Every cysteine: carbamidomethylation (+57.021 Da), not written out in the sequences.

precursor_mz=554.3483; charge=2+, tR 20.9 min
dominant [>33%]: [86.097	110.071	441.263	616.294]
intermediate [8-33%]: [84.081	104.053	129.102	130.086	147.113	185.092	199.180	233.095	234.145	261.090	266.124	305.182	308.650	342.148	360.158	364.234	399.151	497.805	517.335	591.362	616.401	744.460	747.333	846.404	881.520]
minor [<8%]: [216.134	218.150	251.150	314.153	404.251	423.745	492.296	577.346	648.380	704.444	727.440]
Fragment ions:
y1 +K 147.113
y2 +S 234.145
y3 +A 305.182
y4 +V 404.251
y5 +L 517.335
y6 +V 616.401
y7 +Q 744.460
y8 +H 881.520
y8 2+ 441.263
y9 2+ +L 497.805
b3 +LLH 364.234
b4 +Q 492.296
b5 +V 591.362
b6 +L 704.444
y1-H2O 129.102
y1-NH3 130.086
y2-H2O 216.134
y7-NH3 727.440
a2 199.180
int. LH 251.150
int. HQ 266.124
imm K-NH3 84.081
imm L/I 86.097
imm H 110.071
Potential peptides:
#1 LLHQVLVASK (99%)
Mods: none; Molecular formula: C51H90N14O13; Error: +0.8 ppm; Bond coverage: 9 of 9; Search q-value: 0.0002; Measured neutral mass: 1106.682 Da

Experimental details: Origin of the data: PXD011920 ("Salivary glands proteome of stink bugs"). Enzymatic digestion was performed using trypsin. The instrument in this experiment was Q Exactive Plus.